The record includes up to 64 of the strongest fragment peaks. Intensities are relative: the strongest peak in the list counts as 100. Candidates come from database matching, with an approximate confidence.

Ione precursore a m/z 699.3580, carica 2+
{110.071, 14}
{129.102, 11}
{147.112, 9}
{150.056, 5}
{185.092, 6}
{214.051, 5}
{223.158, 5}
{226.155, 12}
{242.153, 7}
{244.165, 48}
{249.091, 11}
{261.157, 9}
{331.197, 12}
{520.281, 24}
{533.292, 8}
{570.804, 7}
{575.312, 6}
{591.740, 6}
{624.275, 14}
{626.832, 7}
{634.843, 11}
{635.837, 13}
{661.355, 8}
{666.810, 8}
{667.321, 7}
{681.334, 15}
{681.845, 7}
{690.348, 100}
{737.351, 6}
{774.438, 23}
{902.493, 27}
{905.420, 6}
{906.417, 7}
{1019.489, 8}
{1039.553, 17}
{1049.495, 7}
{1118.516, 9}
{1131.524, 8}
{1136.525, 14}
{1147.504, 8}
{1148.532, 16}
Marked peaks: 147.11 = y1 +K; 244.17 = y2 +P; 331.20 = y3 +S; 533.29 = y5 +TT; 661.36 = y6 +Q; 774.44 = y7 +L; 902.49 = y8 +Q; 1039.55 = y9 +H; 520.28 = y9^2; 570.80 = y10^2 +T; 624.28 = b6; 737.35 = b7 +L; 129.10 = y1-H2O; 226.16 = y2-H2O; 1049.50 = b10-H2O; 1136.53 = b11-H2O; 690.35 = precursor-H2O^2; 185.09 = int. SP; 110.07 = immonium H
Proposed sequence: EGATHQLQTTSPK - high
Mods: none
Molecular formula: C58H96N18O22
Explained intensity: 67%
Observed mass: 1396.701 Da

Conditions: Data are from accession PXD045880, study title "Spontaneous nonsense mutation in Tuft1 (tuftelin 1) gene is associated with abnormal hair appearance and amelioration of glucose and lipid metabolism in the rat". The sample was obtained from Rattus norvegicus. Conditions of this sample: strain: BXH6 recombinant inbred; material: liver; genotype: wild type. Cleavage enzyme: trypsin. Fragmentation was carried out by HCD, with Orbitrap Exploris 480 as the instrument.